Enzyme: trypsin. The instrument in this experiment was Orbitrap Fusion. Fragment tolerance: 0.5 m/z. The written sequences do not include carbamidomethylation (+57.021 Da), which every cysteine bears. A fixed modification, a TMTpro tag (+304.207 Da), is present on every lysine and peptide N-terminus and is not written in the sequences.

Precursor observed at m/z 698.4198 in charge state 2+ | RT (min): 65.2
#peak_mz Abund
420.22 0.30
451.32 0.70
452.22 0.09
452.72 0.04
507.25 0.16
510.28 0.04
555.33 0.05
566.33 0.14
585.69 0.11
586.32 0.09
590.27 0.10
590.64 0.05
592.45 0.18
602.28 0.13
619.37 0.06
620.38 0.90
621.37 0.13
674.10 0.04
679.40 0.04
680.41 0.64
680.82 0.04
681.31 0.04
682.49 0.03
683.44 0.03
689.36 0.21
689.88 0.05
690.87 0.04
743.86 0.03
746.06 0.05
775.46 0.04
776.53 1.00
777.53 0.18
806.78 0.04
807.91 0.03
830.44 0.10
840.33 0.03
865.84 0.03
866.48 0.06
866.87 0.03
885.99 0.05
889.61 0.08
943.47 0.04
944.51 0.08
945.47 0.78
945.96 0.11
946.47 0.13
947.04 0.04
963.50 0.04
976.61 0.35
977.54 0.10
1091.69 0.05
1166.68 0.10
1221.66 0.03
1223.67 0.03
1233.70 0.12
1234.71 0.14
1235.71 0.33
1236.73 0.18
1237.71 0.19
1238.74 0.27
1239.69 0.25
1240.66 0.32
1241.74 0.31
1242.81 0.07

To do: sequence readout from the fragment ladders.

For precursor m/z 698.4198 and charge 2+: neutral mass 1394.825 Da.

y series, reading in from the C-terminus, initial value water plus a proton (19.018):
y1 451.32: +432.30 = K(+304.21)
y2 566.33: +115.01 = D
y3 679.40: +113.07 = L/I
y4 776.53: +97.13 = P
y5 889.61: +113.08 = L/I
y6 976.61: +87.00 = S
Delta (MH+ - last y): 419.22 = D with the terminal +304.21

Start at 1.007 (a proton) and follow the b series from the N-terminus:
b1 420.22: +419.21 = D with the terminal +304.21
b2 507.25: +87.03 = S
b3 620.38: +113.13 = L/I
b5 830.44: +210.06 = a gap, perhaps L/I + P
b6 945.47: +115.03 = D
MH+ - H2O - last b ion: 432.35 = K(+304.21)

Peptide matched to the spectrum: DSLPLDK, computed mass 1394.827 Da. The ladders do not distinguish L from I.

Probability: 0.99
Fragment matches: 451.32 -> y1, 566.33 -> y2, 679.40 -> y3, 776.53 -> y4, 889.61 -> y5, 976.61 -> y6, 420.22 -> b1, 507.25 -> b2, 620.38 -> b3, 830.44 -> b5, 945.47 -> b6, 602.28 -> b3-H2O, 592.45 -> a3, 452.22 -> y1 iso1, 621.37 -> b3 iso1, 777.53 -> y4 iso1, 977.54 -> y6 iso1